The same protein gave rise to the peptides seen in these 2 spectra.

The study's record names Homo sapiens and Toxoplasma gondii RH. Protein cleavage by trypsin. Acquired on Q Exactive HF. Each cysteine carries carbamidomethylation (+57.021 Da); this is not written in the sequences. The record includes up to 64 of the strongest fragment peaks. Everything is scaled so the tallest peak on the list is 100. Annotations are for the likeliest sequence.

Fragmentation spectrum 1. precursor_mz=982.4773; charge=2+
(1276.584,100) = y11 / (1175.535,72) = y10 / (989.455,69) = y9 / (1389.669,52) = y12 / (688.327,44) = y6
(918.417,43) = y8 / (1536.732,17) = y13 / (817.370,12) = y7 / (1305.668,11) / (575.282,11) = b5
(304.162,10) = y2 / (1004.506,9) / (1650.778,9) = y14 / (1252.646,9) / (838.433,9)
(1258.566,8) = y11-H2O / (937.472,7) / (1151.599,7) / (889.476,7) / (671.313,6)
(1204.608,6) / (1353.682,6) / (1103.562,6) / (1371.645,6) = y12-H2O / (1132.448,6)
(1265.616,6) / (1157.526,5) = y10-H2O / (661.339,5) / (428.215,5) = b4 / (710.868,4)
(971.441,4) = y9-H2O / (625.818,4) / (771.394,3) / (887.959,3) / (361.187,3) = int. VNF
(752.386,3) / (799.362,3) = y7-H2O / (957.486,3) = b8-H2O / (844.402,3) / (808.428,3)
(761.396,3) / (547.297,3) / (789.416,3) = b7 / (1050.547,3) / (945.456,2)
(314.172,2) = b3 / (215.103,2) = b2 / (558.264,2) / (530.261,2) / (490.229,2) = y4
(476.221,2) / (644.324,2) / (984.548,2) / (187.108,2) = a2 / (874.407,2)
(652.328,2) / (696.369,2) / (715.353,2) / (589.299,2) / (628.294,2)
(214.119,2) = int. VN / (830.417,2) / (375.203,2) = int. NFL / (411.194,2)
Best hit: DVVNFLTWATEPTADER
P(correct): 99%
Lower-ranked matches: nothing close

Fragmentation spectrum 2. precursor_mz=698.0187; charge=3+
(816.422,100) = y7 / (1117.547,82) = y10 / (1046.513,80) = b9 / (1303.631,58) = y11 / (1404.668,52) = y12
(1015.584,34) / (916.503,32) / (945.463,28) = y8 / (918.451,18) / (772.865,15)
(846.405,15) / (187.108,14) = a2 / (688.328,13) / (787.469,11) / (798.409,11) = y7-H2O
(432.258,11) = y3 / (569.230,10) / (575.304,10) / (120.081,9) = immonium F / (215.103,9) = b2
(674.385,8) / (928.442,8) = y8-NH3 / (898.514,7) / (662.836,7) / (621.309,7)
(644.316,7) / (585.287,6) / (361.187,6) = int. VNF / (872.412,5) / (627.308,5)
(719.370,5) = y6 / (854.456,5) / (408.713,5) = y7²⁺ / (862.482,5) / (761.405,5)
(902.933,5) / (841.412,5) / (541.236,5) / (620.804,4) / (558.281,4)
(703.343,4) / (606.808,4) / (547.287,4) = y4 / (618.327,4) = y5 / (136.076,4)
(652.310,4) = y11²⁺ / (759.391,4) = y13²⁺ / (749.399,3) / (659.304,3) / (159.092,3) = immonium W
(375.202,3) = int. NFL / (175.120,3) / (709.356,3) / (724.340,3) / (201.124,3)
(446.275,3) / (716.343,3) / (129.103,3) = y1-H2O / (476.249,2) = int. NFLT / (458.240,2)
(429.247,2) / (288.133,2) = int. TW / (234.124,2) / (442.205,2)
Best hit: DVVNFLTWATEPTADERK
P(correct): 99%
Lower-ranked matches: nothing close

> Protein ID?
Cytochrome C1, putative (BN1205_005450, A0A125YTU4, Toxoplasma gondii).

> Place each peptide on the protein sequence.
DVVNFLTWATEPTADER (340-356), DVVNFLTWATEPTADERK (340-357).

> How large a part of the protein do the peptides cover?
Together they cover 18 out of 398 residues (5%).